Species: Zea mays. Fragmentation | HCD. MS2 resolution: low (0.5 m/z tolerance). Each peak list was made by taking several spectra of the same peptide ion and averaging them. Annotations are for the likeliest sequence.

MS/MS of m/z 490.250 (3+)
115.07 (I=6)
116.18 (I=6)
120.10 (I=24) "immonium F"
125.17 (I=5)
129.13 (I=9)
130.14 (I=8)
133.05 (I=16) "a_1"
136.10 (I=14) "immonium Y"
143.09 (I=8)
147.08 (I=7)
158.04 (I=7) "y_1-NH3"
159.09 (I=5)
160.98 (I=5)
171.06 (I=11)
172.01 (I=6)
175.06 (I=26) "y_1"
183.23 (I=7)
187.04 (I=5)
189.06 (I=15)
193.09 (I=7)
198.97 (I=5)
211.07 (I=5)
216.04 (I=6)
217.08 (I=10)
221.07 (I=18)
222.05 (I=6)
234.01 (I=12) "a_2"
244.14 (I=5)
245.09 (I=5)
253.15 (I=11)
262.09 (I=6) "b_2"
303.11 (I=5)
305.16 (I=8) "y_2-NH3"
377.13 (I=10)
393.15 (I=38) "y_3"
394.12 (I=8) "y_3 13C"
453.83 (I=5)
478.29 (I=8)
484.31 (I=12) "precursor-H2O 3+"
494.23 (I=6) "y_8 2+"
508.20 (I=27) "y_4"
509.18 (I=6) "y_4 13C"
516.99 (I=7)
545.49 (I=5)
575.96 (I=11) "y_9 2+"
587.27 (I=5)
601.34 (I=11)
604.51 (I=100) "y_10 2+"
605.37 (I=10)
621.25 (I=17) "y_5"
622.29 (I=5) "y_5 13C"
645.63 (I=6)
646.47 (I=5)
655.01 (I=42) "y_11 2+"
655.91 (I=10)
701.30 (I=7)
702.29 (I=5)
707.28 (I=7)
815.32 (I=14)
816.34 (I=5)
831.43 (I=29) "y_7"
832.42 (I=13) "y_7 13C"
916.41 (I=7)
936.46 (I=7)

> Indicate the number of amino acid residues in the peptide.
The peptide is 12 residues long.

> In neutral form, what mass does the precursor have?
Mass (neutral) 1467.728 Da, computed as (m/z − 1.00728) × 3.

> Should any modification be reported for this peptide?
Yes, the peptide bears carbamidomethylation on C1.

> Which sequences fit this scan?
#1 C[Carbamidomethyl]TGYRPIIDAFR (very strong)

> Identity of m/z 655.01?
Assignment for m/z 655.01: y_11 2+, i.e. the last 11 residues (TGYRPIIDAFR), charge 2+.